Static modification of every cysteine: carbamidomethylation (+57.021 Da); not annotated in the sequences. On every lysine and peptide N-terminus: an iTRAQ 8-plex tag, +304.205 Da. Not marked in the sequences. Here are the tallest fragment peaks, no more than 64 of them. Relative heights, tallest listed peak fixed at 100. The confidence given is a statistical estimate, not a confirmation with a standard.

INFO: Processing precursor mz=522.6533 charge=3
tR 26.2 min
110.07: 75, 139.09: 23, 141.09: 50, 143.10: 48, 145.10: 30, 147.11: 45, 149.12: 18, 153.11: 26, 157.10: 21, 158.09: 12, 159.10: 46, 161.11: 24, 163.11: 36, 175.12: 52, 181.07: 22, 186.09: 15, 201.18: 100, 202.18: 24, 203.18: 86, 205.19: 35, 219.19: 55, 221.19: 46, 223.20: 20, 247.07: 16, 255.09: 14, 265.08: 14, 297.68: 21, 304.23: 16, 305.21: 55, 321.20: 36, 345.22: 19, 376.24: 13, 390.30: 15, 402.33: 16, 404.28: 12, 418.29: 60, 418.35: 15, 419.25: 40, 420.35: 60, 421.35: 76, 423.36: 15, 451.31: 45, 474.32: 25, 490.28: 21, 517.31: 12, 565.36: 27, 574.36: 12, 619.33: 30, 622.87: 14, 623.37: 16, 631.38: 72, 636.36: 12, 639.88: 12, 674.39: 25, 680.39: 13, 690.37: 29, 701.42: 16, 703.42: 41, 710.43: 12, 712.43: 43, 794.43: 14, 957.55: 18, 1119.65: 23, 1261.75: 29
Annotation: 175.12: y1, 345.22: y3, 474.32: y6²⁺, 574.36: y8²⁺, 419.25: b1, 490.28: b2, 619.33: b3, 690.37: b4, 639.88: b7²⁺, 158.09: y1-NH3, 565.36: y8-H2O²⁺, 1261.75: b7-NH3, 631.38: b7-NH3²⁺
Suggested sequence: NAEAVKGLR (0.99)
Formula: C54[13C]14H120N20[15N]2O19
Precursor error: -8.3 ppm
Backbone bonds with an ion: 7 of 8
Neutral mass: 1564.938 Da
Residues whose order the peaks leave open: V5-K6

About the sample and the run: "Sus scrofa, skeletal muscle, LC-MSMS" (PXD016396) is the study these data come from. Species sampled: Sus scrofa domesticus. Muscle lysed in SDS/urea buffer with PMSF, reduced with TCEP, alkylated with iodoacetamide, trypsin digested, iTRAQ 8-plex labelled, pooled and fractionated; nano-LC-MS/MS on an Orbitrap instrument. Conditions of this sample: run type: fraction series; strain: Duroc x Landrace x Large White crossbred; material: longissimus dorsi skeletal muscle; multiplexed diets: control (1.31% lysine), lysine deficiency (0.83% lysine), lysine rescue, pooled reference; fraction: 14. Enzyme: trypsin. MS/MS on Orbitrap Fusion, fragmentation by HCD.